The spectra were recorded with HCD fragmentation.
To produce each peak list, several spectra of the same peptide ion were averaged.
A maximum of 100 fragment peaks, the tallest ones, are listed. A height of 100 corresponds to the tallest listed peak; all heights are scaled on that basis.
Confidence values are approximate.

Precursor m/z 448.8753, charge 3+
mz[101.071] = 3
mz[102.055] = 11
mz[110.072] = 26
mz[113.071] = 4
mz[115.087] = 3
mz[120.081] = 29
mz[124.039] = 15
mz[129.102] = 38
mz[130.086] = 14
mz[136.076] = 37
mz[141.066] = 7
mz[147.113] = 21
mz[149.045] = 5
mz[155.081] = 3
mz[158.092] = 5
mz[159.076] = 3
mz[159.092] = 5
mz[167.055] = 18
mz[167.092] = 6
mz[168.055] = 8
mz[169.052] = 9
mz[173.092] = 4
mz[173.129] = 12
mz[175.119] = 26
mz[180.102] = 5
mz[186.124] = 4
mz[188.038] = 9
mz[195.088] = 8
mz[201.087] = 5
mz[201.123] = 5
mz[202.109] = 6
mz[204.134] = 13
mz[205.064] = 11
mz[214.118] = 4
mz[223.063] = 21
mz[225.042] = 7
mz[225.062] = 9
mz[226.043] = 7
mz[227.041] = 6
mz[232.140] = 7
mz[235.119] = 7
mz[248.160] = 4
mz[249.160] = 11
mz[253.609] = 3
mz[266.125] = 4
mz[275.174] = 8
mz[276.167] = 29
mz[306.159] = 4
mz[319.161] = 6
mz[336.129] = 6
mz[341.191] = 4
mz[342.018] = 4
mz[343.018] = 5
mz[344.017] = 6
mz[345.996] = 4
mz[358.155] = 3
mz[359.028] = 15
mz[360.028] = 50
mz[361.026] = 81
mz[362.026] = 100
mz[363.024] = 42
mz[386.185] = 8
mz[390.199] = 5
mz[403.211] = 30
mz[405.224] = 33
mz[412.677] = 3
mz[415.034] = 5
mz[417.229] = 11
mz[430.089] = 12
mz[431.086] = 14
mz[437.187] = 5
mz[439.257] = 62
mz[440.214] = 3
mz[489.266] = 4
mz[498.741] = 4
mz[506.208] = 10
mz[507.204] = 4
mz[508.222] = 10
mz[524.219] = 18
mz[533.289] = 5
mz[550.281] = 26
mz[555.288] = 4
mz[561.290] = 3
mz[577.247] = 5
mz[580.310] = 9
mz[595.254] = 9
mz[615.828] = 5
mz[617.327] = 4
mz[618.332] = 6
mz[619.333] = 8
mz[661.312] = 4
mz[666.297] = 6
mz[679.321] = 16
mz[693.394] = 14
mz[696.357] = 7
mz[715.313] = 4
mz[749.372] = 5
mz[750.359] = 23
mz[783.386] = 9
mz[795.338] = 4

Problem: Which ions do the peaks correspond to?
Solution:
ion	m/z
y1 +R	175.12
y2 +M	306.16
y3 +P	403.21
y3(2+)	202.11
y4 +F	550.28
y5 +E	679.32
y6 +A	750.36
b2 +GH	195.09
b3 +A	266.13
b5 +GN	437.19
b6 +S	524.22
b7 +A	595.25
b8 +A	666.30
b9 +E	795.34
y1-NH3	158.09
y3-NH3	386.19
y5-H2O	661.31
b6-H2O	506.21
b6-H2O(2+)	253.61
b7-H2O	577.25
a2	167.09
imm. E	102.06
imm. H	110.07
imm. F	120.08
b6-H2O iso1	507.20

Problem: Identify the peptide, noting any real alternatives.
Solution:
  GHAGNSAAEFPMR | 99%

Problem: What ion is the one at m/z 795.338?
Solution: You are looking at b9 at m/z 795.338, which corresponds to the first 9 residues (GHAGNSAAE), charge 1+.

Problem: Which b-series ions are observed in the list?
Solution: b2, b3, b5, b6, b7, b8 and b9.